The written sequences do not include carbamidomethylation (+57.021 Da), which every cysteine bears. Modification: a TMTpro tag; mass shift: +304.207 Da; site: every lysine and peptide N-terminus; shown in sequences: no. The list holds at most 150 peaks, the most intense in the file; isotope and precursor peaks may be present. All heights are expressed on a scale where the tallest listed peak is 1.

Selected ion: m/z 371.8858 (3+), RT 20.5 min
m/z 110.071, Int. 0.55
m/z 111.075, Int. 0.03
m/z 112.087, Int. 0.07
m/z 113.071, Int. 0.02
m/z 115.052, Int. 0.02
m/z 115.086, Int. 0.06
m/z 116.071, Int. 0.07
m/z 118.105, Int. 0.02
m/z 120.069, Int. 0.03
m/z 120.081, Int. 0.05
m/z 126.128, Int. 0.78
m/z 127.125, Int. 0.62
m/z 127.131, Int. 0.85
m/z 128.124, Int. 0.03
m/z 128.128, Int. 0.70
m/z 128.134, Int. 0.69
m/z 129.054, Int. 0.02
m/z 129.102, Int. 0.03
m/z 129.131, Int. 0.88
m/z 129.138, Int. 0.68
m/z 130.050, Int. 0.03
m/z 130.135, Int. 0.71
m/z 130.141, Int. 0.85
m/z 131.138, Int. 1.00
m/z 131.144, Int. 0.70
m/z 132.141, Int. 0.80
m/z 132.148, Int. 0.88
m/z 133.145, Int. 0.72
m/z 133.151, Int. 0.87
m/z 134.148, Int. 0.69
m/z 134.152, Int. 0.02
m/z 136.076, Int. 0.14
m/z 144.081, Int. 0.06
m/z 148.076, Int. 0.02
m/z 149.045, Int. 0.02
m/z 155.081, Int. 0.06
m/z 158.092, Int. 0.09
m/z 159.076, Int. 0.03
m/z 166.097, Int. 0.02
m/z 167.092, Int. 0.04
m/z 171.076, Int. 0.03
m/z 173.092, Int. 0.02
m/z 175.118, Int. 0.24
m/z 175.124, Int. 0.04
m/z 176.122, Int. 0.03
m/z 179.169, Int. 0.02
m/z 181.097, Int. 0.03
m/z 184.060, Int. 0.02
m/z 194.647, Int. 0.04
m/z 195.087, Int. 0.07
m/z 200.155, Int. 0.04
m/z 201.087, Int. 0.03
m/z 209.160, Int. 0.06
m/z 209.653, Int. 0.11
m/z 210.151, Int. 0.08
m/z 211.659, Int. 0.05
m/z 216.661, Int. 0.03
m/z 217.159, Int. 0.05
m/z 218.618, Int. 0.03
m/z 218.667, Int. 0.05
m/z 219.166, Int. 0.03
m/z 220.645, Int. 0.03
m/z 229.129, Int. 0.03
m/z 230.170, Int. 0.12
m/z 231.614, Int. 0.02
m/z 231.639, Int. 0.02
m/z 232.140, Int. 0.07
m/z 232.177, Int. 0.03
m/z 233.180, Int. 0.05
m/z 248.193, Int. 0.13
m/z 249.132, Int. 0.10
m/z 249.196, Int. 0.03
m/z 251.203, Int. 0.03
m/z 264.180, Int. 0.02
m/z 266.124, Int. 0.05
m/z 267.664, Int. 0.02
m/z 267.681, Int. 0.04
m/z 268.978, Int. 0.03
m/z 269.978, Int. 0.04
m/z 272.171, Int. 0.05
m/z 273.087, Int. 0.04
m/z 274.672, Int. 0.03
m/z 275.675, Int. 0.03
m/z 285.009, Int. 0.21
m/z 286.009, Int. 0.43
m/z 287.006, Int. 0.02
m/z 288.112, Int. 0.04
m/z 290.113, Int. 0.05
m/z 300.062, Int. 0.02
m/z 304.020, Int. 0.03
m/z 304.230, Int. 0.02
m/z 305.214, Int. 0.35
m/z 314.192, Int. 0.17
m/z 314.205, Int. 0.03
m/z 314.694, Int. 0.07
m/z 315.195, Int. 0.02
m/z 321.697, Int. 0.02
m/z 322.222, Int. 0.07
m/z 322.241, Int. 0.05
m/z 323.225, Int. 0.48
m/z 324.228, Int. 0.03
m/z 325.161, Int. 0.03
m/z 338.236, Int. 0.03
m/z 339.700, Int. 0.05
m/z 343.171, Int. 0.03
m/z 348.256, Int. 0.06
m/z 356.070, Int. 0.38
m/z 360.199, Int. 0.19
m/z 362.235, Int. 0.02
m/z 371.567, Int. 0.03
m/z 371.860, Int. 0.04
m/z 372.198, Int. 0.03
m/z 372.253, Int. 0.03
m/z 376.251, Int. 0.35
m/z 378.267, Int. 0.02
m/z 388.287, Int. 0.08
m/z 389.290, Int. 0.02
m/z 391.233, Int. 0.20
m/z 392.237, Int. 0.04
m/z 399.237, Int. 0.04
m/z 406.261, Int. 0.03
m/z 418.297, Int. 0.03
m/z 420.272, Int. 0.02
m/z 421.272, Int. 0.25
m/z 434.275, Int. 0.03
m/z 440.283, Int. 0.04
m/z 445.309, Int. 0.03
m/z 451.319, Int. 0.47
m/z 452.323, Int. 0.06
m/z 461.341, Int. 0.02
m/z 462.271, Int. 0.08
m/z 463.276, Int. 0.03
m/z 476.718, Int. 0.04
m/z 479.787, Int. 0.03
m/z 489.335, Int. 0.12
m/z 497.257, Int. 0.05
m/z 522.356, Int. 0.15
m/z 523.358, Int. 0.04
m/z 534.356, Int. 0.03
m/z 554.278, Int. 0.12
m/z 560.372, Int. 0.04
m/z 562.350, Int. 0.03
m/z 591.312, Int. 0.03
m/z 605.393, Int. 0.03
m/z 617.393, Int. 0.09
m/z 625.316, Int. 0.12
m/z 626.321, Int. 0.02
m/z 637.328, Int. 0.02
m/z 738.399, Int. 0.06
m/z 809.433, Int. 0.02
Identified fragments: y1 (175.118); y2 (232.140); y3 (360.199); y4 (497.257); y4^2 (249.132); y5 (554.278); y6 (625.316); y7 (738.399); b1 (376.251); b2 (489.335); b3 (560.372); b4 (617.393); y1-17 (158.092); y3-17 (343.171); a1 (348.256); a2 (461.341); internal-AGH (266.124); immonium H (110.071); immonium R-17 (112.087); whole tag (305.214); tag reporter (126.128); tag reporter (127.125); tag reporter (127.131); tag reporter (128.124); tag reporter (128.128); tag reporter (128.134); tag reporter (129.131); tag reporter (129.138); tag reporter (130.135); tag reporter (130.141); tag reporter (131.138); tag reporter (131.144); tag reporter (132.141); tag reporter (132.148); tag reporter (133.145); tag reporter (133.151); tag reporter (134.148); tag reporter (134.152); immonium H isotope (111.075); y1 isotope (176.122); y6 isotope (626.321)
Putative peptide: ALAGHQGR (high)
Modified residues: only the fixed ones
Chemical formula: C41[13C]7H81N15[15N]2O13
Precursor mass error: -1.8 ppm
Matched intensity: 70%
Backbone bonds with an ion: 7 of 7
Species: Homo sapiens
Stretches of unproven order: none

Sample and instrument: This one is from Homo sapiens. Cleaved with trypsin. The instrument was Orbitrap Exploris 480, and the fragmentation method was HCD.